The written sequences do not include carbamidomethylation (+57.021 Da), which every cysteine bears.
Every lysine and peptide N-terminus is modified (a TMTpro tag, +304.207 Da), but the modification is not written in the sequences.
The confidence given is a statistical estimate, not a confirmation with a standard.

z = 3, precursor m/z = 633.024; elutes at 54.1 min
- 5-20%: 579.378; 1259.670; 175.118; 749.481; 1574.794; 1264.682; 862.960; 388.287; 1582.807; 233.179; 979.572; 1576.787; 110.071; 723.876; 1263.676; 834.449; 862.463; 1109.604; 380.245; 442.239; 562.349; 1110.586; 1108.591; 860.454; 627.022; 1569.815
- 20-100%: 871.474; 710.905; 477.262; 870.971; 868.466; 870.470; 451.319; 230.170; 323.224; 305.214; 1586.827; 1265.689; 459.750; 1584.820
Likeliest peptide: GN(+0.98)LRGN(+0.98)TEGLQK (0.75)
Peak labels: intact tag 305.214 | N(+0.98)LRG internal 442.239 | y1 451.319 | b6++ 459.750 | b2 477.262 | a3 562.349 | y2 579.378 | parent-H2O+++ 627.022 | y10++ 710.905 | b11++ 723.876 | y4 749.481 | y6 979.572

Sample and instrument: The sample is from Homo sapiens. The proteins had been digested by trypsin. These are HCD spectra acquired on Orbitrap Exploris 480.